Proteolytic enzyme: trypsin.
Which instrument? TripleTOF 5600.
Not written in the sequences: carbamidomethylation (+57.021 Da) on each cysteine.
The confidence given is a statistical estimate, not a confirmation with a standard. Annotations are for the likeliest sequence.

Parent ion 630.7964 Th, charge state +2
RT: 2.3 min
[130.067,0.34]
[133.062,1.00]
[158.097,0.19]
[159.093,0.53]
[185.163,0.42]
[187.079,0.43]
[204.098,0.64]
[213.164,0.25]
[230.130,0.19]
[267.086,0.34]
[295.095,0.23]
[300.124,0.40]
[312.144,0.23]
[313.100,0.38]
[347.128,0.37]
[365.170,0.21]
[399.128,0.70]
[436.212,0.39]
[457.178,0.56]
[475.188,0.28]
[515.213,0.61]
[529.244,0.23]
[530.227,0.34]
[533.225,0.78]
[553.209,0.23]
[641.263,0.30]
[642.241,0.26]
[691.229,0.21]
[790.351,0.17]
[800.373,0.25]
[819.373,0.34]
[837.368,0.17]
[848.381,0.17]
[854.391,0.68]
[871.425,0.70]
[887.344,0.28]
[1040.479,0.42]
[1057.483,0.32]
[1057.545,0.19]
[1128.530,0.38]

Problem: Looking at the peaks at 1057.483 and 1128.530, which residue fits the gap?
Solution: Taking the difference yields 71.047, in agreement with alanine (A), residue mass 71.037.

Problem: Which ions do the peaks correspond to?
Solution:
133.06  y1
871.43  b8
854.39  b8-NH3
204.10  y2
159.09  imm. W
185.16  a2
1040.48  b9-NH3
1128.53  b10
1057.48  b9
800.37  b7
790.35  y7

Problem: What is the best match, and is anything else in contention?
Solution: {"VIEETNNAWAN": "99%"}

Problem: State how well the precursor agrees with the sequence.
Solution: The calculated value is m/z 630.7964, and the resulting error is 0.0 ppm.

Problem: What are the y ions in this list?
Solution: y1, y2 and y7.

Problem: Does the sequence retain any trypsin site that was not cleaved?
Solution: Zero.